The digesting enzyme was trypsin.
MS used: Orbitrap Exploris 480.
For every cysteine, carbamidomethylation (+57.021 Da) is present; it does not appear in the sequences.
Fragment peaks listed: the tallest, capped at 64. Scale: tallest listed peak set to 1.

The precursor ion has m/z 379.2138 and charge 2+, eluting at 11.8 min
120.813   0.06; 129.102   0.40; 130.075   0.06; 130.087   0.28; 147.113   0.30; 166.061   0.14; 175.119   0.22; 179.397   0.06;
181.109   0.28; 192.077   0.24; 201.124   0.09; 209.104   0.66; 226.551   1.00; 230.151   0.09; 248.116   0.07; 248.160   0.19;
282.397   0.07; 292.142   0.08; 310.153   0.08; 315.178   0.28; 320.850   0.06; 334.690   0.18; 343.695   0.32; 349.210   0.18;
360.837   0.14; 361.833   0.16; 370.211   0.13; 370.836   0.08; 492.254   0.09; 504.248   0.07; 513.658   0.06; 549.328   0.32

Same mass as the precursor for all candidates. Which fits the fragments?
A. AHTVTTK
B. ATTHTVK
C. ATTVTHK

AHTVTTK, candidate A. The matched b and y ions number 7 for A, 2 for B and 2 for C.

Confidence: firm, 99%
Labelled peaks:
147.113  y1
248.160  y2
349.210  y3
549.328  y5
343.695  y6²⁺
209.104  b2
310.153  b3
129.102  y1-H2O
130.087  y1-NH3
230.151  y2-H2O
334.690  y6-H2O²⁺
292.142  b3-H2O
492.254  b5-H2O
181.109  a2
370.211  parent-H2O²⁺
201.124  int TV